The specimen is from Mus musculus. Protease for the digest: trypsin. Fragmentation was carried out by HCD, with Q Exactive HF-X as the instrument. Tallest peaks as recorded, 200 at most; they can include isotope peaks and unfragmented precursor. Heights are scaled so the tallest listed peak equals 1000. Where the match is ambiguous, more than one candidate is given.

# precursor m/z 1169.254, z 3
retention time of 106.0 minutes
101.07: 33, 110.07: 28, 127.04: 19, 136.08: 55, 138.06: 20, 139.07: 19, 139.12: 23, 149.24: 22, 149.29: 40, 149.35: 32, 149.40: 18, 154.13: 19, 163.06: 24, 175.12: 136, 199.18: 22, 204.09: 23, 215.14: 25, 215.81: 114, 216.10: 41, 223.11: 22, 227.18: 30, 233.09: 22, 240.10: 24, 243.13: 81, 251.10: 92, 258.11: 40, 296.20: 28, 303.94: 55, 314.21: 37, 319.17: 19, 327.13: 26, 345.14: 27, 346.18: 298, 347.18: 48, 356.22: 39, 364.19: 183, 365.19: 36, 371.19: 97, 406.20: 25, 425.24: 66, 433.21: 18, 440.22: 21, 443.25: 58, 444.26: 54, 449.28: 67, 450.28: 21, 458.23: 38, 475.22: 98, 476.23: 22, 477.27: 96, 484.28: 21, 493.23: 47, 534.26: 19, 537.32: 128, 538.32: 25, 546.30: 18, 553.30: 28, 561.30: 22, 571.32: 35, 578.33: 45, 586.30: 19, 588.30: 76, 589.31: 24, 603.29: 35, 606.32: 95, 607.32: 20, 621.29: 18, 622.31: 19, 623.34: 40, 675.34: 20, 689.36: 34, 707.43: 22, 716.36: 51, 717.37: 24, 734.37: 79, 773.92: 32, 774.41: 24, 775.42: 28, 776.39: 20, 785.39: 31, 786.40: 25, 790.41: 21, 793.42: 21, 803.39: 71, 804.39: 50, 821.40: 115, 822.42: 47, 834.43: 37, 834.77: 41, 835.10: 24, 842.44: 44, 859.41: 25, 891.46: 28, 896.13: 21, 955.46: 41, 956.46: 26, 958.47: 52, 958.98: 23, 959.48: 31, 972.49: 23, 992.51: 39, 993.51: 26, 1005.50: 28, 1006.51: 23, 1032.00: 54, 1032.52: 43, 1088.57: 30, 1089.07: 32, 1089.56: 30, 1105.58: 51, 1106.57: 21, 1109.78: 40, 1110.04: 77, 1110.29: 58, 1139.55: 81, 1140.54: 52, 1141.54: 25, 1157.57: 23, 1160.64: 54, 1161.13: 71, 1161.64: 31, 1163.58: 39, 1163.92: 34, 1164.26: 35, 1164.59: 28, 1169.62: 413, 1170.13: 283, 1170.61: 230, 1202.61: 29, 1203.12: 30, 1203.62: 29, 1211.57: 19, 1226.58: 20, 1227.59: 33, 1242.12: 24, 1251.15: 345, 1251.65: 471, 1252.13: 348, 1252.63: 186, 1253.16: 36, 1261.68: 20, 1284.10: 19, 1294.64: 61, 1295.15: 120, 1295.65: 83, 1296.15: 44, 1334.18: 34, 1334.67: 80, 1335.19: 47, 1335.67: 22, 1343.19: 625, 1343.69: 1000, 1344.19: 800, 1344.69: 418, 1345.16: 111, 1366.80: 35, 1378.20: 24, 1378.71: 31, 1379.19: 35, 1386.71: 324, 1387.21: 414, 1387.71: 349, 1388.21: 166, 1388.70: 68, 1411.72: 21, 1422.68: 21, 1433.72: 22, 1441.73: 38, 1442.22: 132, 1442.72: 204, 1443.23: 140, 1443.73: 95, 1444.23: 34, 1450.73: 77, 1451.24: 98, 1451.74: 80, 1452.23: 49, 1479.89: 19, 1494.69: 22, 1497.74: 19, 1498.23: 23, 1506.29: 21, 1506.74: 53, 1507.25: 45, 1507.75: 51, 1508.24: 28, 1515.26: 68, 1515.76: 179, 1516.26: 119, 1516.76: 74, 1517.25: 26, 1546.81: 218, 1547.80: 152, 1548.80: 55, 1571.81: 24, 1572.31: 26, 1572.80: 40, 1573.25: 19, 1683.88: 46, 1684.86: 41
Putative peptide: YSILEQSPSPPMLFTMHPSTGVITTTSAQLDR (confidence 0.99)
Elemental formula: C154H245N39O50S2
Calculated monoisotopic mass: 3504.7269 Da
Backbone bonds with an ion: 21 of 31
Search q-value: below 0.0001
Protein's organism: Mus musculus
Order not fixed by the main ion series: Y1-S2, P11-M12, T15-M16, P18-T20, G21-V22, S27-D31
Annotated peaks: 101.07 Imm-Q; 110.07 Imm-H; 136.08 Imm-Y; 175.12 y1; 199.18 int IL-28; 215.14 int IT; 216.10 int QS; 223.11 a2; 227.18 int IL; 233.09 b2-18; 240.10 int EQ-18; 243.13 int LE; 251.10 b2; 258.11 int EQ; 296.20 int SIL-18; 314.21 int SIL; 327.13 int EQS-18; 345.14 int EQS; 346.18 b3-18; 347.18 b3-18 M+1; 356.22 int ILE; 364.19 b3; 365.19 b3 M+1; 371.19 int LEQ; 443.25 int SILE; 449.28 a4; 450.28 a4 M+1; 458.23 int LEQS; 477.27 b4; 484.28 int ILEQ; 553.30 y10^2; 588.30 b5-18; 589.31 b5-18 M+1; 606.32 b5; 607.32 b5 M+1; 689.36 y6; 716.36 b6-18; 717.37 b6-18 M+1; 734.37 b6; 773.92 y15^2; 774.41 y15^2 M+1; 790.41 y7; 793.42 a7; 803.39 b7-18; 804.39 b7-18 M+1; 821.40 b7; 842.44 y16^2; 891.46 y8; 958.47 y18^2; 992.51 y9; 993.51 y9 M+1; 1005.50 b9; 1006.51 b9 M+1; 1032.00 y19^2; 1088.57 y20^2; 1089.07 y20^2 M+1; 1089.56 y20^2 M+2; 1105.58 y10; 1163.58 prec-17^3; 1163.92 prec-17^3 M+1; 1164.26 prec-17^3 M+2; 1164.59 prec-17^3 M+3; 1202.61 y22^2; 1203.12 y22^2 M+1; 1203.62 y22^2 M+2; 1242.12 y23-18^2; 1251.15 y23^2; 1251.65 y23^2 M+1; 1261.68 y12; 1294.64 y24^2; 1334.18 y25-18^2; 1334.67 y25-17^2; 1343.19 y25^2; 1343.69 y25^2 M+1; 1344.19 y25^2 M+2; 1344.69 y25^2 M+3; 1378.20 y26-17^2; 1378.71 y26-17^2 M+1; 1386.71 y26^2; 1387.21 y26^2 M+1; 1387.71 y26^2 M+2; 1388.21 y26^2 M+3; 1441.73 y27-18^2; 1442.22 y27-17^2; 1442.72 y27-17^2 M+1; 1443.23 y27-17^2 M+2; 1443.73 y27-17^2 M+3; 1450.73 y27^2; 1451.24 y27^2 M+1; 1451.74 y27^2 M+2; 1452.23 y27^2 M+3; 1506.74 y28-17^2; 1507.25 y28-17^2 M+1; 1507.75 y28-17^2 M+2; 1515.26 y28^2; 1515.76 y28^2 M+1; 1516.26 y28^2 M+2; 1516.76 y28^2 M+3; 1546.81 y15; 1547.80 y15 M+1; 1548.80 y15 M+2; 1571.81 y29^2; 1572.31 y29^2 M+1; 1572.80 y29^2 M+2; 1683.88 y16